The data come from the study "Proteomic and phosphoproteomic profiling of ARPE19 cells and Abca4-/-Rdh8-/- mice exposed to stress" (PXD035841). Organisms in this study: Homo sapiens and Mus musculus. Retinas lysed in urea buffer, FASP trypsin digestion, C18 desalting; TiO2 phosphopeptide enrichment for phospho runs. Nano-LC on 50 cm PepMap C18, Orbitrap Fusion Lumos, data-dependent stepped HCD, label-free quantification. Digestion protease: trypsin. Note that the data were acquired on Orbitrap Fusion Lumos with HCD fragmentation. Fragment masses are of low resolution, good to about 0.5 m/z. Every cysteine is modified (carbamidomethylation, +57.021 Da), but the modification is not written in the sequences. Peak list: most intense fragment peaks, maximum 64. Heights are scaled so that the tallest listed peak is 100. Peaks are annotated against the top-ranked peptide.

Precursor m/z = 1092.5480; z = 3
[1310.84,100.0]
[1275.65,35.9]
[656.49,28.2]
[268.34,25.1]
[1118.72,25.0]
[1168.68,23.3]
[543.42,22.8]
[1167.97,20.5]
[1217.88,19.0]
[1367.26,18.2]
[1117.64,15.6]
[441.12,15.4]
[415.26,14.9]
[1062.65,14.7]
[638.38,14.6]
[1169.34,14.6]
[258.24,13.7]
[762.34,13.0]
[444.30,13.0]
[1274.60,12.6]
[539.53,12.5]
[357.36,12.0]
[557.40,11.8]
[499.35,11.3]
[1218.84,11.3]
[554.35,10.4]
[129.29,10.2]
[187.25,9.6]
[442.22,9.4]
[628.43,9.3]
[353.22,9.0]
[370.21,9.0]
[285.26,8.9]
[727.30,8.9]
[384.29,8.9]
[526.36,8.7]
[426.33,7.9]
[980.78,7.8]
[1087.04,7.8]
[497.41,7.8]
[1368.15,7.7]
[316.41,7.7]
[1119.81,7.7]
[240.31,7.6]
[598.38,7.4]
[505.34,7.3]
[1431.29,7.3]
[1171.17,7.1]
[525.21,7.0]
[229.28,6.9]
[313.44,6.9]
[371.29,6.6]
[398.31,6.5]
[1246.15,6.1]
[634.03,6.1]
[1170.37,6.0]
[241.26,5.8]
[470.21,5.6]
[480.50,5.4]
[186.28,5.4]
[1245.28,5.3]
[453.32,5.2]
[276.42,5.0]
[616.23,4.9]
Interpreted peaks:
y2 +EK 276.42
y4 +TQ 505.34
y10 1117.64
y17 2+ 980.78
y19 2+ +LY 1118.72
y20 2+ +V 1167.97
y21 2+ +V 1217.88
y23 2+ +AN[+0.9840] 1310.84
y24 2+ +I 1367.26
y25 2+ +Q 1431.29
b2 +VS 187.25
b4 +VE 415.26
b5 +Q 543.42
b6 +I 656.49
b7 +A 727.30
y1-H2O 129.29
b3-H2O 268.34
b5-H2O 525.21
b5-NH3 526.36
b6-H2O 638.38
b21-H2O 2+ 1169.34
a6 628.43
a3 or y2-H2O 258.24
Leading candidate: VSVEQIAN[+0.9840]VVLYSSDYYVKPVASEETQEK
Match probability: 55%
Runners-up: VSVEQIANVVLYSSDYYVKPVASEETQEK picked at isotope +1 (prob. 15%); anything else (prob. 30%)
Neutral mass: 3274.622 Da